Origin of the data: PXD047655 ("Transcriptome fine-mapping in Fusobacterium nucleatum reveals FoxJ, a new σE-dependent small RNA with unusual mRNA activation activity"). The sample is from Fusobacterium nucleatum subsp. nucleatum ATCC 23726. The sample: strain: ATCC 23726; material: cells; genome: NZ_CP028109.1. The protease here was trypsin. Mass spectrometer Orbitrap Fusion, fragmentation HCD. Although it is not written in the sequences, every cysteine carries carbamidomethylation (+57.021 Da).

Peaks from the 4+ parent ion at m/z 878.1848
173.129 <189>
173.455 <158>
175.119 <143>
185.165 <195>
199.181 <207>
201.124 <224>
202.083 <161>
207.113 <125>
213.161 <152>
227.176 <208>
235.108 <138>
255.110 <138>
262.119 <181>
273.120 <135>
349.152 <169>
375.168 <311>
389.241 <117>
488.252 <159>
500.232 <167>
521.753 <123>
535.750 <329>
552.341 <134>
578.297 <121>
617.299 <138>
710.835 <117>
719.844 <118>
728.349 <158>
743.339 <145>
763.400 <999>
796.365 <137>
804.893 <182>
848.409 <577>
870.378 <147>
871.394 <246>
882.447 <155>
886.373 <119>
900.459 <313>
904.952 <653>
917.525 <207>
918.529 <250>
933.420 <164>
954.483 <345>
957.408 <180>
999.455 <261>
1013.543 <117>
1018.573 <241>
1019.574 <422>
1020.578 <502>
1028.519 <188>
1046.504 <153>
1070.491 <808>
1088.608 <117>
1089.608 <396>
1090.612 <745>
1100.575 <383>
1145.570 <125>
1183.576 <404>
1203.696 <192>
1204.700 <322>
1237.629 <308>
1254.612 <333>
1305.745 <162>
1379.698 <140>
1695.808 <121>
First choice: LSFEEHQQALANSFVISNDAAHSIHPNYLEK - 0.99
Mass error: +2.5 ppm; Cleavages seen: 19 of 30; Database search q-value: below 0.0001; Source protein: M18 family aminopeptidase (HMPREF0397_1392, D5RDV7); Residues: 293-323; Observed mass: 3508.710 Da; Order taken from the database: L1-S2, F3-H6, N12-S13, N18-D19, P26-Y28, L29-K31
Fragment assignments:
- 763.400: y6
- 1070.491: b9
- 904.952: y16²⁺
- 848.409: y15²⁺
- 1183.576: b10
- 1100.575: y9
- 954.483: y17²⁺
- 1254.612: b11
- 535.750: b9²⁺
- 900.459: y7
- 375.168: internal PNY
- 1237.629: y10
- 999.455: b8
- 871.394: b7
- 201.124: b2
- 185.165: internal VI-CO
- 173.129: a2
- 804.893: y14²⁺
- 349.152: internal NSF
- 500.232: b8²⁺
- 202.083: internal NS
- 488.252: internal PNYL
- 728.349: b13²⁺
- 882.447: y7-H2O
- 213.161: internal VI
- 743.339: b6
- 1379.698: y12
- 255.110: internal ANS-H2O
- 235.108: internal SF
- 273.120: internal ANS
- 207.113: internal SF-CO
- 1695.808: y15
- 389.241: y3
- 1013.543: y8